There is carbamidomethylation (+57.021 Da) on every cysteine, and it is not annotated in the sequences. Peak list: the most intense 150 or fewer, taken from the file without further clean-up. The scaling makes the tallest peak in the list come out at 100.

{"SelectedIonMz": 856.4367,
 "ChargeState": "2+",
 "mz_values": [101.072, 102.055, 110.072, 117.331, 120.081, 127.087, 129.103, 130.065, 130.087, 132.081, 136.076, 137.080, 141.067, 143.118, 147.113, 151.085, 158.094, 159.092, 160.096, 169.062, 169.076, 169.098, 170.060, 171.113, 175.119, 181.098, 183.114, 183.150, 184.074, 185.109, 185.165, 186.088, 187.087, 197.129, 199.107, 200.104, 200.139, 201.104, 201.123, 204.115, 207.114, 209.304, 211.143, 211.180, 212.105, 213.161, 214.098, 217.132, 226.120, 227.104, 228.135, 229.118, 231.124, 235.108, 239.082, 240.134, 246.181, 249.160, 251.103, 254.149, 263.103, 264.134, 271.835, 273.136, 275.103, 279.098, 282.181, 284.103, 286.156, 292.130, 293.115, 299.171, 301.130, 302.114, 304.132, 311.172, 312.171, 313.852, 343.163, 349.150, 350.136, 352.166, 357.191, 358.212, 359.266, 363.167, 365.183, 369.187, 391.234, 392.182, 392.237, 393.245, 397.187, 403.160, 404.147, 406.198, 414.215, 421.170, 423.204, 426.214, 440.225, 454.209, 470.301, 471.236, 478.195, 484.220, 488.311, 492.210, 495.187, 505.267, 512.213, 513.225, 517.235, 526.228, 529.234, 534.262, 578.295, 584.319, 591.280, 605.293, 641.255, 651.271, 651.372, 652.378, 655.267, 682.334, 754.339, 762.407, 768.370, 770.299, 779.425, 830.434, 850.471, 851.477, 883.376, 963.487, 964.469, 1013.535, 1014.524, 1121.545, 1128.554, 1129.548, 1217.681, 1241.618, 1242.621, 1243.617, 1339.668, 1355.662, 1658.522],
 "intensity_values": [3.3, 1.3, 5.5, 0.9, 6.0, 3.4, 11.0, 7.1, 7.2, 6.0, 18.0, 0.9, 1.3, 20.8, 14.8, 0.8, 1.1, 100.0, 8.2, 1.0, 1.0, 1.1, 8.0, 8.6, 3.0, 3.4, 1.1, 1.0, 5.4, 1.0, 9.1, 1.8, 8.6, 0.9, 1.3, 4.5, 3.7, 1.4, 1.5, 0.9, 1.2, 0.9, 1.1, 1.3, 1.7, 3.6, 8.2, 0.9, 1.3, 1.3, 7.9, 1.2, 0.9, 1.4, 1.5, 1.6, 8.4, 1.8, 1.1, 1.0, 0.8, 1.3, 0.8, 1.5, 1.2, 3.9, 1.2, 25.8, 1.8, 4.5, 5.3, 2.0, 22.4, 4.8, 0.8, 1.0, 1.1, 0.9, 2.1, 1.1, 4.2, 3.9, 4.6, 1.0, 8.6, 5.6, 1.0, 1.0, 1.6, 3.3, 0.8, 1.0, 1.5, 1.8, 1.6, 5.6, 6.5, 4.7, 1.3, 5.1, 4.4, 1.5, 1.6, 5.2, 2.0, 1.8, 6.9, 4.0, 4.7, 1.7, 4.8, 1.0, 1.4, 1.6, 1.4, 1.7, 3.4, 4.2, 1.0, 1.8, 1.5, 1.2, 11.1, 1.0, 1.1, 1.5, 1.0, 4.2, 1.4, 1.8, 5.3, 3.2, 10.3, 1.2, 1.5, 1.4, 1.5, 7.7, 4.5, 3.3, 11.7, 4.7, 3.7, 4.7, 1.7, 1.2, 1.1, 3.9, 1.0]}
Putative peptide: AVWNLDYAQYELVK
Assignment confidence: firm, 99%
Modifications: none; Explained intensity: 66%; Bonds covered: 12 of 13; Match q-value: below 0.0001; Protein: glycerol-3-phosphate dehydrogenase (NCU05454, F5HHQ6); Protein positions: 137-150; Protein's organism: Neurospora crassa; Observed mass: 1710.859 Da; Residues whose order the peaks leave open: A1-V2
What each peak is:
m/z 101.07: Imm-Q
m/z 102.06: Imm-E
m/z 129.10: y1-H2O
m/z 130.09: y1-NH3
m/z 136.08: Imm-Y
m/z 137.08: Imm-Y M+1
m/z 143.12: a2
m/z 147.11: y1
m/z 159.09: Imm-W
m/z 160.10: Imm-W M+1
m/z 171.11: b2
m/z 185.17: int LV-CO
m/z 200.10: int AQ
m/z 200.14: int NL-CO
m/z 201.12: int LD-CO
m/z 207.11: int YA-CO
m/z 213.16: int LV
m/z 228.14: int NL
m/z 229.12: int LD
m/z 235.11: int YA
m/z 246.18: y2
m/z 251.10: int DY-CO
m/z 264.13: int QY-CO
m/z 273.14: int WN-CO
m/z 275.10: int YE-H2O
m/z 279.10: int DY
m/z 286.16: int VW
m/z 292.13: int QY
m/z 293.12: int YE
m/z 301.13: int WN
m/z 343.16: int NLD
m/z 350.14: int DYA
m/z 357.19: b3
m/z 359.27: y3
m/z 363.17: int YAQ
m/z 392.18: int LDY
m/z 403.16: int QYE-H2O
m/z 406.20: int YEL
m/z 414.22: int WNL
m/z 421.17: int QYE
m/z 454.21: b4-NH3
m/z 470.30: y4-H2O
m/z 471.24: b4
m/z 478.20: int DYAQ
m/z 488.31: y4
m/z 492.21: int AQYE
m/z 505.27: int YELV
m/z 526.23: int YAQY
m/z 584.32: b5
m/z 651.37: y5
m/z 652.38: y5 M+1
m/z 762.41: y6-NH3
m/z 779.43: y6
m/z 850.47: y7
m/z 851.48: y7 M+1
m/z 1013.54: y8
m/z 1128.55: y9
m/z 1129.55: y9 M+1
m/z 1241.62: y10
m/z 1242.62: y10 M+1
m/z 1243.62: y10 M+2
m/z 1355.66: y11

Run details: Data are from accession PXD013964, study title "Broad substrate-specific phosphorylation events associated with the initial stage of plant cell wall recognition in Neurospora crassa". This one is from Neurospora crassa. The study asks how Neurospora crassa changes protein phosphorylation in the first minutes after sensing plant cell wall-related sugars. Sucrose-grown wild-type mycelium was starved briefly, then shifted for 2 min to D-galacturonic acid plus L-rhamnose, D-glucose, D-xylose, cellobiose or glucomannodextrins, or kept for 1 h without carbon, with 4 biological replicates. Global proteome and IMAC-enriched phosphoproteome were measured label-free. Sample details: strain: FGSC 2489; genotype: wild type; medium: Vogel's salts, pre-grown on 2% sucrose; treatment: D-galacturonic acid + L-rhamnose; dose: 1 mM each; time: 2 minute. Proteins were digested with trypsin. The instrument used was Q Exactive.